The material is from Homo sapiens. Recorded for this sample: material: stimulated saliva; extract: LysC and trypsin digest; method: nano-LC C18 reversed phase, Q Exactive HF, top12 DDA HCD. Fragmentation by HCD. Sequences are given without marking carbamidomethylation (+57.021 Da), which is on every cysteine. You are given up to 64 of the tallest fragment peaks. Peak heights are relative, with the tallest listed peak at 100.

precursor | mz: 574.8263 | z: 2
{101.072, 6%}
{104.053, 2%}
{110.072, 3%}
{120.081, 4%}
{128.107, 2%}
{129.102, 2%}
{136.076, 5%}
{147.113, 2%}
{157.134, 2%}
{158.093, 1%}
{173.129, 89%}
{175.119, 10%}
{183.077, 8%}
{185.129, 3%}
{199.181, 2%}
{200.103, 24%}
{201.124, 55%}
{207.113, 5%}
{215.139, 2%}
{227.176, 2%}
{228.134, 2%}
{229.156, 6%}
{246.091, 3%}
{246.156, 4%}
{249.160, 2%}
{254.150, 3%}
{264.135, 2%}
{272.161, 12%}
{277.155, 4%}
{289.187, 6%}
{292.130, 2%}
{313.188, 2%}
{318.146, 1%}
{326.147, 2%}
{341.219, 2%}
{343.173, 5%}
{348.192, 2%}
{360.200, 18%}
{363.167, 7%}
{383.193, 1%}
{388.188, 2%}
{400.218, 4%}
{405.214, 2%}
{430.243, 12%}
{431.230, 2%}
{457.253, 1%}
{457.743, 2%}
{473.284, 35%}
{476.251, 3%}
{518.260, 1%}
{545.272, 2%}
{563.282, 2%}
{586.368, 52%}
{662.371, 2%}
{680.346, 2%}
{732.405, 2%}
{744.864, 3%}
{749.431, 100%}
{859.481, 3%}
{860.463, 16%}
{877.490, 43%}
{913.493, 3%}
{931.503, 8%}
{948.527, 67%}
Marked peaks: 175.119 -> y1 +R; 246.156 -> y2 +A; 360.200 -> y3 +N; 473.284 -> y4 +I; 586.368 -> y5 +L; 749.431 -> y6 +Y; 877.490 -> y7 +Q; 948.527 -> y8 +A; 201.124 -> b2 +SL; 272.161 -> b3 +A; 400.218 -> b4 +Q; 563.282 -> b5 +Y; 158.093 -> y1-NH3; 343.173 -> y3-NH3; 732.405 -> y6-NH3; 860.463 -> y7-NH3; 931.503 -> y8-NH3; 254.150 -> b3-H2O; 383.193 -> b4-NH3; 545.272 -> b5-H2O; 173.129 -> a2; 157.134 -> internal LA-CO; 185.129 -> internal LA; 199.181 -> internal LI-CO; 200.103 -> internal AQ; 227.176 -> internal LI; 228.134 -> internal IN; 249.160 -> internal YL-CO; 264.135 -> internal QY-CO; 277.155 -> internal YL; 292.130 -> internal QY; 313.188 -> internal LAQ; 341.219 -> internal LIN; 363.167 -> internal AQY; 405.214 -> internal QYL; 476.251 -> internal LAQY; 101.072 -> immonium Q; 136.076 -> immonium Y
First choice: SLAQYLINAR
Posterior probability: 0.99
PTMs: none
Formula: C51H85N15O15
Calculated monoisotopic mass: 1147.6350 Da
Precursor error: +2.7 ppm
Share of listed intensity explained: 88%
Cleavages seen: 8 of 9
Measured neutral mass: 1147.638 Da